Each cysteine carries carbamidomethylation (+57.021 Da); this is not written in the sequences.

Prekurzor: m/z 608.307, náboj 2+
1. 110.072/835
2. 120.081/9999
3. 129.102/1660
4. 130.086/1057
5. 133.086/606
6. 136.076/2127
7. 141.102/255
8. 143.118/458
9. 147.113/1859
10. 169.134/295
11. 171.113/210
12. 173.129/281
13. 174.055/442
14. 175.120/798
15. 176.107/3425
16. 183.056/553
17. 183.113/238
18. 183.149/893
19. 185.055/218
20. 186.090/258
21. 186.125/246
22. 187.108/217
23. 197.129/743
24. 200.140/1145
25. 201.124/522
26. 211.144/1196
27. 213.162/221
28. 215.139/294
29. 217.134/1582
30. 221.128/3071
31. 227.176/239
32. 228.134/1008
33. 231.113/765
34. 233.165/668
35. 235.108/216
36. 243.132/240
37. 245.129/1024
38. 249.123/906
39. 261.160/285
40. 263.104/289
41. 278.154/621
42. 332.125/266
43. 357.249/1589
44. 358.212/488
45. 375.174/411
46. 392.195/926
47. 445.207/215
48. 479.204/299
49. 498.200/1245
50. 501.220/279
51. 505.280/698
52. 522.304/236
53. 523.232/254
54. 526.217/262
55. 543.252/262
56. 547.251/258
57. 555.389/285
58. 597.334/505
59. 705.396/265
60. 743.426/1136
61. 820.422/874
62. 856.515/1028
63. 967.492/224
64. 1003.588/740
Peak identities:
147.113 y(1)+
278.154 y(2)+
392.195 y(3)+
505.280 y(4)+
705.396 y(6)+
820.422 y(7)+
967.492 y(8)+
249.123 b(2)+
129.102 y(1)-H2O+
130.086 y(1)-NH3+
375.174 y(3)-NH3+
231.113 b(2)-H2O+
221.128 a(2)+
120.081 imm. F
Peptide: FTFDSILNMK
Confidence: 0.99
Molecular formula: C56H86N12O16S; Explained intensity: 43%; Bonds covered: 7 of 9; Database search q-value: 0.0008; Observed mass: 1214.599 Da; Order taken from the database: F1-T2, S5-I6

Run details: Species in the dataset: Spodoptera frugiperda and Trichoplusia ni. Recorded for this sample: strain: Sf21; material: cells; extract: tryptic peptides, high pH reversed-phase prefractionated; method: MaxQuant Andromeda peak list, HCD FTMS. enzyme=trypsin. The software merged each recognised isotope cluster into one peak at charge 1.